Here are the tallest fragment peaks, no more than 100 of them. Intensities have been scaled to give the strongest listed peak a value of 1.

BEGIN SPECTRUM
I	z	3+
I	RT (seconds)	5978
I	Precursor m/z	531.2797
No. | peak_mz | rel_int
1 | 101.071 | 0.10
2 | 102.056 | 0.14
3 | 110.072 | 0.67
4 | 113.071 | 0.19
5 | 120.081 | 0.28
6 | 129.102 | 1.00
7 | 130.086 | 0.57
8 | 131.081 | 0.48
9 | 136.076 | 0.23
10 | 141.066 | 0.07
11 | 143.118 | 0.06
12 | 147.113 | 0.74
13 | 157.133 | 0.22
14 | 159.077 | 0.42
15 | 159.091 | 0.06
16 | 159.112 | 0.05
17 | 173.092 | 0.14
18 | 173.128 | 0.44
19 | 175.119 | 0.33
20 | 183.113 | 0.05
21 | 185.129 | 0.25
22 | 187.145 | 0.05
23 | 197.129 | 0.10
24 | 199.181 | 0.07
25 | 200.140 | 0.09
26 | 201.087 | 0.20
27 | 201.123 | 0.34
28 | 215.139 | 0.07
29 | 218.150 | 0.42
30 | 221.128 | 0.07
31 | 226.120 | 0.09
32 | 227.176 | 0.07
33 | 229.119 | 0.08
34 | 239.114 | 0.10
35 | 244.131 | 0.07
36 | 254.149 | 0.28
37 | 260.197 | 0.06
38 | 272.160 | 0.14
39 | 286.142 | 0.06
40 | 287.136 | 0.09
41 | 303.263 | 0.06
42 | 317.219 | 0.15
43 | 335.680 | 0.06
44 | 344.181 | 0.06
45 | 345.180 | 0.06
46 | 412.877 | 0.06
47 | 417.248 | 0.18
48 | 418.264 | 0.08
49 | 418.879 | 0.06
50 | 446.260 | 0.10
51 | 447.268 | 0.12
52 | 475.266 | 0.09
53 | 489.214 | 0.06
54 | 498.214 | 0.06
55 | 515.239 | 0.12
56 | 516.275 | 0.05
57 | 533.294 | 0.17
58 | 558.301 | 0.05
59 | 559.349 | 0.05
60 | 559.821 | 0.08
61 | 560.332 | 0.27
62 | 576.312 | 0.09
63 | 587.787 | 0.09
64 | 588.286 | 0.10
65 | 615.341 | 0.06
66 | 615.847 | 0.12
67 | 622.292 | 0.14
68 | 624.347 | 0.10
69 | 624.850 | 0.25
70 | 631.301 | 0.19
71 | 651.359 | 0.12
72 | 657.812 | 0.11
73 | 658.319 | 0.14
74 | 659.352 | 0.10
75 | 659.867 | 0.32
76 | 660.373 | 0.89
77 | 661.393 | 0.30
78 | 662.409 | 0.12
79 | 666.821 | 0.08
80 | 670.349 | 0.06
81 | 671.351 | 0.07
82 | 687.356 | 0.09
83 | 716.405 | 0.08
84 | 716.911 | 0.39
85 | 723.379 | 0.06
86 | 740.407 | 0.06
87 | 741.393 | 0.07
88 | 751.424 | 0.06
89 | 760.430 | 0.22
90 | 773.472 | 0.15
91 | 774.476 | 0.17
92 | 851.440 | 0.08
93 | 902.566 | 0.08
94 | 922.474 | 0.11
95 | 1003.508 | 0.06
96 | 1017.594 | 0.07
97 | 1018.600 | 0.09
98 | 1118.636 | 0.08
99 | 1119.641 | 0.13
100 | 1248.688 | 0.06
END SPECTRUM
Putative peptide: [Gln->pyro-Glu]-QLIHTFQAHDSAIK
ID confidence: 0.99
Also possible: none
Mods: cyclisation to pyroglutamate on the N-terminus | Calculated monoisotopic mass: 1590.8154 Da | Bond coverage: 11 of 13 | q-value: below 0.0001
Peak assignments:
m/z 101.071: immonium Q
m/z 110.072: immonium H
m/z 120.081: immonium F
m/z 129.102: y1-H2O
m/z 130.086: y1-NH3
m/z 147.113: y1
m/z 197.129: a2
m/z 201.123: y4-NH3^2
m/z 260.197: y2
m/z 335.680: y6^2
m/z 418.264: y4
m/z 418.879: y11^3
m/z 447.268: a4
m/z 475.266: b4
m/z 516.275: y5-NH3
m/z 533.294: y5
m/z 558.301: b5-H2O
m/z 576.312: b5
m/z 587.787: b10^2
m/z 588.286: b10^2 iso1
m/z 622.292: b11-H2O^2
m/z 631.301: b11^2
m/z 657.812: b12-H2O^2
m/z 658.319: b12-H2O^2 iso1
m/z 666.821: b12^2
m/z 670.349: y6
m/z 723.379: b6
m/z 741.393: y7
m/z 851.440: b7
m/z 922.474: b8
Probably co-isolated: ASLAETDKITLEVAK (3+), giving b2 159.077, y2 218.150, b3 272.160, y3 317.219, y4 446.260, y5 559.349, y7 773.472

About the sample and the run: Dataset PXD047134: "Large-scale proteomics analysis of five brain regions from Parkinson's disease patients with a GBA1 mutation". Organism(s): Homo sapiens. The sample: material: brain tissue; clinical group: idiopathic Parkinson's disease. The proteins underwent trypsin digestion. Fragmentation: HCD; instrument: Q Exactive HF.